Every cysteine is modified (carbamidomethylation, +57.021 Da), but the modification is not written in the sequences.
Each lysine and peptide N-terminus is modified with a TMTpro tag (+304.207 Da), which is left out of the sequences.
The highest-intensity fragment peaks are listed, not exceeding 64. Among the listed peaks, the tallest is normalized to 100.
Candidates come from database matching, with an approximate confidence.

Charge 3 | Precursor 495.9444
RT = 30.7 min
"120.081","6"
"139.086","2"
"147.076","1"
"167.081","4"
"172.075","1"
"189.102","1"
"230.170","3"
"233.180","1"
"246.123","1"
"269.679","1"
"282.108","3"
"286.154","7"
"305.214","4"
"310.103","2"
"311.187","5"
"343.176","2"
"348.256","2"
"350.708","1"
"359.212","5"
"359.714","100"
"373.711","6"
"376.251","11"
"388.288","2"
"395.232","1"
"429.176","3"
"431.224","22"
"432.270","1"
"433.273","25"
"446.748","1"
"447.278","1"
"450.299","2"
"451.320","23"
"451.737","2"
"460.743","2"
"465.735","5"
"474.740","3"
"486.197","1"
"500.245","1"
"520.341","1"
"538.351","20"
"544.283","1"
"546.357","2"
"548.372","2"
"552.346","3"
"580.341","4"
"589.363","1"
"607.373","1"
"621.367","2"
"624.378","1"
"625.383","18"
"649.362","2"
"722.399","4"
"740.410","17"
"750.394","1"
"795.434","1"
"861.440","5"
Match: AGFS[Dehydrated]PDSSK, probability 85%
Modified residues: dehydration on S4; Formula: C54[13C]14H106N12[15N]4O20; Calculated monoisotopic mass: 1484.8120 Da; Mass error: -0.4 ppm; Matched intensity: 46%; Bonds covered: 8 of 8; Measured neutral mass: 1484.811 Da
Labelled peaks: 120.081 = imm. F; 139.086 = int(S[Dehydrated]P-28); 167.081 = int(S[Dehydrated]P); 269.679 = y2^2; 282.108 = int(S[Dehydrated]PD); 305.214 = intact tag; 348.256 = a1; 376.251 = b1; 429.176 = int(FS[Dehydrated]PD); 433.273 = b2; 451.320 = y1; 520.341 = y2-18; 538.351 = y2; 552.346 = a3; 580.341 = b3; 607.373 = y3-18; 621.367 = a4; 625.383 = y3; 649.362 = b4; 722.399 = y4-18; 740.410 = y4; 861.440 = b6

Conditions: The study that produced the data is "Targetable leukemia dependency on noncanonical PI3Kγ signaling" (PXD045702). Species sampled: Homo sapiens. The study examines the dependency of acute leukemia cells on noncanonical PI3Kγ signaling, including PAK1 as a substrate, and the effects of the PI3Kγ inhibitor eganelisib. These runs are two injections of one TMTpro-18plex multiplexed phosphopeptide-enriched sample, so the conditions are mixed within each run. The sample: extract: phosphopeptide enrichment (Fe-NTA). The protease used was trypsin. Setup: Orbitrap Fusion Lumos, HCD.